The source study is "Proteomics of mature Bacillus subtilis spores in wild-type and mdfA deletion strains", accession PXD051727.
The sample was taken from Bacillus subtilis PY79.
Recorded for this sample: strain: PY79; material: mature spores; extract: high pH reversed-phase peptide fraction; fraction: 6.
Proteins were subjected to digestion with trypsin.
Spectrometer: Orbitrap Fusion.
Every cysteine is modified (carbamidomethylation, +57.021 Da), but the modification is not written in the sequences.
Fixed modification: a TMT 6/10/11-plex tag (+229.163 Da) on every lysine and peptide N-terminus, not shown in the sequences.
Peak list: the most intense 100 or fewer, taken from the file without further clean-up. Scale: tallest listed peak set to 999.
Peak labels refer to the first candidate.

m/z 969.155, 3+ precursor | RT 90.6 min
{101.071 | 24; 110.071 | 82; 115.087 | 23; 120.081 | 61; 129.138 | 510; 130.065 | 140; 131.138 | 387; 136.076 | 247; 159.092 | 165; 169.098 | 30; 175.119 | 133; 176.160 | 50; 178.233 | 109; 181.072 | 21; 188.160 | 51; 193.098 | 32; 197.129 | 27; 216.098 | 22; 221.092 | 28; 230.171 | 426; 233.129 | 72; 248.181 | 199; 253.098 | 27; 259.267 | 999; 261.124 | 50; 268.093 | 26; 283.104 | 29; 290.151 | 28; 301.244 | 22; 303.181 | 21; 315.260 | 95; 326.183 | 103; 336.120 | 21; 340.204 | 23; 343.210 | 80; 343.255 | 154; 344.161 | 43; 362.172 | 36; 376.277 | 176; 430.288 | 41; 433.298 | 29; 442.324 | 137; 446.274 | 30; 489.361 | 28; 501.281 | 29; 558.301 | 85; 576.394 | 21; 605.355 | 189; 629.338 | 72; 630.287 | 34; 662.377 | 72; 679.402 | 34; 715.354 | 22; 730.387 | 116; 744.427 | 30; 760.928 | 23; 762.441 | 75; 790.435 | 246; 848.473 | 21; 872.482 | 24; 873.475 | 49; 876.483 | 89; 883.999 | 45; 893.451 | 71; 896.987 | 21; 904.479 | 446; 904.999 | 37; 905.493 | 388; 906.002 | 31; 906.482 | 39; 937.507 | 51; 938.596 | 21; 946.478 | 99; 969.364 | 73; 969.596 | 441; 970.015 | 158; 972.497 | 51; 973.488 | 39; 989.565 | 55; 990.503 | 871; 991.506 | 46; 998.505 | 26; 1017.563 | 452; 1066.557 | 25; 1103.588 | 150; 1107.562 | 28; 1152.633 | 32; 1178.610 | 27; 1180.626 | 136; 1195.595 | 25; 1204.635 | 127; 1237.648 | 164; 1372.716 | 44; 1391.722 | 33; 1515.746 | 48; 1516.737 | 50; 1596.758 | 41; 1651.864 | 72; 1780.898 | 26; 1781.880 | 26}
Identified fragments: 175.119 -> y1, 343.210 -> y3, 501.281 -> y5, 558.301 -> y6, 629.338 -> y7, 730.387 -> y8, 893.451 -> y9, 990.503 -> y10, 1103.588 -> y11, 1204.635 -> y12, 343.255 -> b1, 442.324 -> b2, 605.355 -> b3, 662.377 -> b4, 790.435 -> b5, 904.479 -> b6, 1017.563 -> b7, 1180.626 -> b8, 1237.648 -> b9, 1515.746 -> b11, 326.183 -> y3-NH3, 972.497 -> y10-H2O, 1372.716 -> y13-H2O, 315.260 -> a1, 762.441 -> a5, 876.483 -> a6, 989.565 -> a7, 1152.633 -> a8, 169.098 -> int(PA), 193.098 -> int(YG-CO), 216.098 -> int(GGT), 221.092 -> int(YG), 233.129 -> int(PY-CO), 261.124 -> int(PY), 336.120 -> int(GYD), 344.161 -> int(PYT-H2O), 362.172 -> int(PYT), 101.071 -> imm Q, 136.076 -> imm Y, 159.092 -> imm W, 230.171 -> whole tag, 129.138 -> reporter ion, 131.138 -> reporter ion, 991.506 -> y10 isotope, 1516.737 -> b11 isotope
Proposed peptide: IVM[Dioxidation]GQNLYGYDWTLPYTAGGTPAR (prob. 0.90)
Modified residues: dioxidation on M3 | Calculated mass: 2904.4319 Da | Explained intensity: 60% | Residues the ladder does not order: Y10-D11, G20-T21, P22-A23